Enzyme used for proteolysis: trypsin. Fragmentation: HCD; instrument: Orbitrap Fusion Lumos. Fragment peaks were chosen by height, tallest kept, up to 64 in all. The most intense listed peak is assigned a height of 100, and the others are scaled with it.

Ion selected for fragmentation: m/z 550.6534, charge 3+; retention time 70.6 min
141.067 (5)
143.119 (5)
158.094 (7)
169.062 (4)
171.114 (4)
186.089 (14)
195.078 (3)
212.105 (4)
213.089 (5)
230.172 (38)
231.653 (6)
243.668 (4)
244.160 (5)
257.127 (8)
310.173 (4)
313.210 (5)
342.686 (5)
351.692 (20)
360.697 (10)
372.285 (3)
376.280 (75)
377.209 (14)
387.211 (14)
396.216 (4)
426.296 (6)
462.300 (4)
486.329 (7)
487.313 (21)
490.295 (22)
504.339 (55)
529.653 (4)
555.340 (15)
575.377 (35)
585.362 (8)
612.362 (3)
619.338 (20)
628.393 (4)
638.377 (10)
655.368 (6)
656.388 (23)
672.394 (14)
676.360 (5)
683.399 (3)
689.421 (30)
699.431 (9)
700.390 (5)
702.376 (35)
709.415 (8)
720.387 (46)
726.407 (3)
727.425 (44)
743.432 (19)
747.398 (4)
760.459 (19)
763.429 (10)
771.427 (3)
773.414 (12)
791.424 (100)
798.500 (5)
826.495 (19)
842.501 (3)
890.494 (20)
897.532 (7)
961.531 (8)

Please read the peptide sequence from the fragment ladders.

The precursor at m/z 550.6534 with charge 3+ has a neutral mass of 1648.938 Da.

y ladder, starting at 19.018 for water plus a proton, read from the C-terminus:
y1 376.280: +357.262 = K(+229.16)
y2 504.339: +128.059 = Q
y3 575.377: +71.038 = A
y4 689.421: +114.044 = N
y5 760.459: +71.038 = A
MH+ minus the last y ion: 889.49 = a stretch that the mass alone does not identify

From a start of one proton (1.007), the b ions read from the N-terminal end:
b1 377.209: +376.202 = M(+15.99) with the terminal +229.16
b2 490.295: +113.086 = L/I
b3 619.338: +129.043 = E
b4 720.387: +101.049 = T
b5 791.424: +71.037 = A
b6 890.494: +99.070 = V
b7 961.531: +71.037 = A

The peptide matched here is [+229.1629]-M[+15.9949]IETAVANAQK[+229.1629]; its mass is calculated as 1648.922 Da. The masses do not tell L from I, so that choice is not read from the ladders.

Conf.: 0.99
Interpreted peaks: 791.424 [b5], 376.280 [y1], 504.339 [y2], 720.387 [b4], 727.425 [b5-CH4SO], 230.172 [whole tag], 702.376 [b4-H2O], 575.377 [y3], 689.421 [y4], 656.388 [b4-CH4SO], 490.295 [b2], 487.313 [y2-NH3], 619.338 [b3], 890.494 [b6], 743.432 [y5-NH3], 760.459 [y5], 826.495 [b6-CH4SO], 555.340 [b3-CH4SO], 672.394 [y4-NH3], 377.209 [b1], 186.089 [int. AN], 773.414 [b5-H2O], 763.429 [a5], 257.127 [int. ANA], 961.531 [b7], 897.532 [b7-CH4SO], 158.094 [int. AN-CO], 486.329 [y2-H2O], 426.296 [b2-CH4SO], 143.119 [int. AV-CO], 244.160 [y2-NH3^2], 171.114 [int. AV], 462.300 [a2], 842.501 [y6-NH3]